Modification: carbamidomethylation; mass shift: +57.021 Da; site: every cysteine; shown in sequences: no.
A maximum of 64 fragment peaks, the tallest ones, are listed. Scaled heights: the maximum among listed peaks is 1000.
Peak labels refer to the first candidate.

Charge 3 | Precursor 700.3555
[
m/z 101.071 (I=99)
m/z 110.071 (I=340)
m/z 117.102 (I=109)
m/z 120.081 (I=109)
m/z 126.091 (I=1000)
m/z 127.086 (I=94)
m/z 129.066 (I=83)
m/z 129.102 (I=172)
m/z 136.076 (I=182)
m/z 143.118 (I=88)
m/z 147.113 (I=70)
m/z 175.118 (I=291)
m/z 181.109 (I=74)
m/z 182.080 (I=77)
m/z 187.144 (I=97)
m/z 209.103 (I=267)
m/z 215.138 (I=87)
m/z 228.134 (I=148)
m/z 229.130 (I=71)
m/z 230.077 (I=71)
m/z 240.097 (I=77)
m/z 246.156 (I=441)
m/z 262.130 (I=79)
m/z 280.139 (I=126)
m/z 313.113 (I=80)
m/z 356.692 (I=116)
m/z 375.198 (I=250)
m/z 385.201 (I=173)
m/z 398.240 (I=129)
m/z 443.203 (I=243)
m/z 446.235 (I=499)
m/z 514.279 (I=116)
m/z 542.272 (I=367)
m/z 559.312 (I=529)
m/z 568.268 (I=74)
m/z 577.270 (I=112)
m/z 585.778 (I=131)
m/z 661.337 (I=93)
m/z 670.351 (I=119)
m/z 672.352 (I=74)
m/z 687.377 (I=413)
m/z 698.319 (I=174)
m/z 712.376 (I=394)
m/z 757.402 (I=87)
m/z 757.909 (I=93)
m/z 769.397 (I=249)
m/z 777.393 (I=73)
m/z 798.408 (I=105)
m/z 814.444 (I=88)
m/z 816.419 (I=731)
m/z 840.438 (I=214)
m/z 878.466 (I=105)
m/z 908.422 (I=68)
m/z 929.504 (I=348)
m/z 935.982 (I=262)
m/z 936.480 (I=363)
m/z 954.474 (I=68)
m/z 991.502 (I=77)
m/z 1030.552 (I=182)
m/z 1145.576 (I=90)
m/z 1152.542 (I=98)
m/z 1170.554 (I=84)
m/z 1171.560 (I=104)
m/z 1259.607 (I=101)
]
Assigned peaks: 175.118 y1 | 246.156 y2 | 375.198 y3 | 446.235 y4 | 687.377 y6 | 816.419 y7 | 929.504 y8 | 1030.552 y9 | 1145.576 y10 | 209.103 b2 | 280.139 b3 | 443.203 b4 | 542.272 b5 | 712.376 b6 | 356.692 b6++ | 769.397 b7 | 385.201 b7++ | 840.438 b8 | 954.474 b9 | 1170.554 b11 | 585.778 b11++ | 229.130 y2-NH3 | 670.351 y6-NH3 | 798.408 y7-H2O | 262.130 b3-H2O | 1152.542 b11-H2O | 577.270 b11-NH3++ | 181.109 a2 | 514.279 a5 | 129.066 int GA | 187.144 int TL-CO | 215.138 int TL | 228.134 int K(ac)G | 230.077 int ND | 398.240 int VK(ac)GA | 101.071 imm Q | 110.071 imm H | 126.091 imm K(ac)-NH3 | 136.076 imm Y | 143.118 imm K(ac) | 1171.560 b11 isotope
First choice: HAAYVK(ac)GANDTLEQLAEAR
Posterior probability: 99%
Intensity explained: 74%
Observed mass: 2098.045 Da
Peptide ends: one end was not made by the enzyme
Residues whose order the peaks leave open: H1-A2, Q14-L15

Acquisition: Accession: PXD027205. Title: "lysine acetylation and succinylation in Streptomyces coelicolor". Organism(s): Streptomyces coelicolor. Sample details: strain: M145; material: mycelium cells; medium: TSB with 50 mM glucose; time: log phase, 2 days. Digested with trypsin. MS2 spectra: HCD, acquired on Q Exactive HF-X.